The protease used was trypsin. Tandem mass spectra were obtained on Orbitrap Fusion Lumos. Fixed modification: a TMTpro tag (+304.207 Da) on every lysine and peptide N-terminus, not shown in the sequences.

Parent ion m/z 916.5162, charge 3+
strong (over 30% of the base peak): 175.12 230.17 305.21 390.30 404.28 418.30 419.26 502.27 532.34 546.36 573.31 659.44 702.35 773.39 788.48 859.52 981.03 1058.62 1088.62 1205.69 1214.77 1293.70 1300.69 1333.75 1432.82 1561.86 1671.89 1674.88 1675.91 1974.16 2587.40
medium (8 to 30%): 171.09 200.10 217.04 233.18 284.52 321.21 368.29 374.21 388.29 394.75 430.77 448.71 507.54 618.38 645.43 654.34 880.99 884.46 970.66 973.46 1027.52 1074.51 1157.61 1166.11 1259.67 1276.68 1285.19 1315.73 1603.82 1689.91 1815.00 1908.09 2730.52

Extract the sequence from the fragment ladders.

The precursor, m/z 916.5162 with charge state 3+, has neutral mass 2746.527 Da.

Reading the y ions from the C-terminus, with water plus a proton (19.018) as the start:
y1 175.12: +156.10 = R
y3 374.21: +199.09 = possibly A + Q (order not shown)
y4 502.27: +128.06 = Q
y5 573.31: +71.04 = A
y6 702.35: +129.04 = E
y7 773.39: +71.04 = A
y8 1205.69: +432.30 = K(+304.21)
y9 1333.75: +128.06 = Q
y10 1432.82: +99.07 = V
y11 1561.86: +129.04 = E
y12 1689.91: +128.05 = Q
Beyond the last y ion, up to the whole peptide (MH+): 1057.62 = unidentified residues

The b series is read from the N-terminus and starts from a proton (1.007):
b1 418.30: +417.29 = L/I with the terminal +304.21
b2 546.36: +128.06 = Q
b3 659.44: +113.08 = L/I
b4 788.48: +129.04 = E
b5 859.52: +71.04 = A
b7 1058.62: +199.10 = possibly A + Q (order not shown)
b9 1315.73: +257.11 = possibly A + W, or E + Q (order not shown)

These singly charged ions give only part of the sequence: LQLEA{199.10}QEVQKAEAQ{199.09}R. Leu and Ile weigh the same, so both are written L.

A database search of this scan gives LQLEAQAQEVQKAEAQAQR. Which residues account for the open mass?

199.10: QA, 199.096 by calculation
199.09: AQ, 199.096 by calculation
Calculated mass 2746.522 Da; observed 2746.527 Da.

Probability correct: 0.99
Labelled peaks: y1 (175.12); internal-AQ (200.10); cleaved tag (305.21); y3 (374.21); a1 (390.30); b1 (418.30); y4 (502.27); b2 (546.36); y5 (573.31); b3 (659.44); y6 (702.35); y7 (773.39); b4 (788.48); b5 (859.52); y13²⁺ (880.99); b7 (1058.62); y8 (1205.69); b9 (1315.73); y9 (1333.75); y10 (1432.82); y11 (1561.86); y12 (1689.91)